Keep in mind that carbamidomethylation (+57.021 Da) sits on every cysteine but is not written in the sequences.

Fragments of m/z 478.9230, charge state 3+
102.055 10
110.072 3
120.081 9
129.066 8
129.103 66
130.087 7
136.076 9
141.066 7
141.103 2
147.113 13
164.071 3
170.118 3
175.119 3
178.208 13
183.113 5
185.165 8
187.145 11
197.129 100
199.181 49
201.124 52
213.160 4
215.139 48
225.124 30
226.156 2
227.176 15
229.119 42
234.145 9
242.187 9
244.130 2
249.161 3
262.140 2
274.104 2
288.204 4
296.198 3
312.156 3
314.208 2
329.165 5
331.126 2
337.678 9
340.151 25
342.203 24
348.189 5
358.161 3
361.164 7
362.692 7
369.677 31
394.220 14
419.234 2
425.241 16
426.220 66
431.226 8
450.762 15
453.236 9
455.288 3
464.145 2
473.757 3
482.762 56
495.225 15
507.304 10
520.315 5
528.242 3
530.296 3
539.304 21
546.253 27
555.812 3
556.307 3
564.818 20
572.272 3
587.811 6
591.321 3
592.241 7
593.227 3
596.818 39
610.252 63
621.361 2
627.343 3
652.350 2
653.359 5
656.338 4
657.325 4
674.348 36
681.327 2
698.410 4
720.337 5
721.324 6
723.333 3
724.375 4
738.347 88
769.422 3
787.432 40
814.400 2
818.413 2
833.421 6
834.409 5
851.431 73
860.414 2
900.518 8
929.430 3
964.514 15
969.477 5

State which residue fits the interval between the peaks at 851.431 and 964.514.
Subtraction gives 113.083, which matches the residue mass of leucine or isoleucine (L/I) (113.084).

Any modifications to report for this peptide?
Yes, report oxidation on M9.

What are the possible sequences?
ELDLILKDM[Oxidation]NSK
Confidence in the match: very high

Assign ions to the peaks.
| m/z | ion |
|---|---|
| 102.055 | a1 |
| 129.103 | y1-H2O |
| 130.087 | y1-NH3 |
| 147.113 | y1 |
| 199.181 | internal-LI-CO |
| 201.124 | internal-LD-CO |
| 215.139 | a2 |
| 225.124 | b2-H2O |
| 227.176 | internal-LI |
| 229.119 | internal-LD |
| 234.145 | y2 |
| 242.187 | internal-LK |
| 244.130 | internal-KD |
| 337.678 | y6-CH4SO²⁺ |
| 340.151 | b3-H2O |
| 342.203 | internal-LDL |
| 348.189 | y3 |
| 358.161 | b3 |
| 361.164 | y6-NH3²⁺ |
| 369.677 | y6²⁺ |
| 394.220 | y7-CH4SO²⁺ |
| 426.220 | y7²⁺ |
| 431.226 | y4-CH4SO |
| 450.762 | y8-CH4SO²⁺ |
| 453.236 | b4-H2O |
| 455.288 | internal-LDLI |
| 464.145 | internal-DM[Oxidation]NS |
| 473.757 | y8-H2O²⁺ |
| 482.762 | y8²⁺ |
| 495.225 | y4 |
| 507.304 | y9-CH4SO²⁺ |
| 530.296 | y9-H2O²⁺ |
| 539.304 | y9²⁺ |
| 546.253 | y5-CH4SO |
| 564.818 | y10-CH4SO²⁺ |
| 587.811 | y10-H2O²⁺ |
| 592.241 | y5-H2O |
| 593.227 | y5-NH3 |
| 596.818 | y10²⁺ |
| 610.252 | y5 |
| 621.361 | y11-CH4SO²⁺ |
| 653.359 | y11²⁺ |
| 674.348 | y6-CH4SO |
| 720.337 | y6-H2O |
| 721.324 | y6-NH3 |
| 738.347 | y6 |
| 787.432 | y7-CH4SO |
| 833.421 | y7-H2O |
| 834.409 | y7-NH3 |
| 851.431 | y7 |
| 900.518 | y8-CH4SO |
| 964.514 | y8 |

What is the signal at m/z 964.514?
The signal at m/z 964.514 corresponds to y8, namely the last 8 residues (ILKDMNSK), charge 1+.

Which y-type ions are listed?
y1, y2, y3, y4, y5, y6, y7, y8, y9, y10 and y11.

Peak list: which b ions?
b3.

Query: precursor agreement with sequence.
Calculation gives m/z 478.9218, hence an error of +2.5 ppm.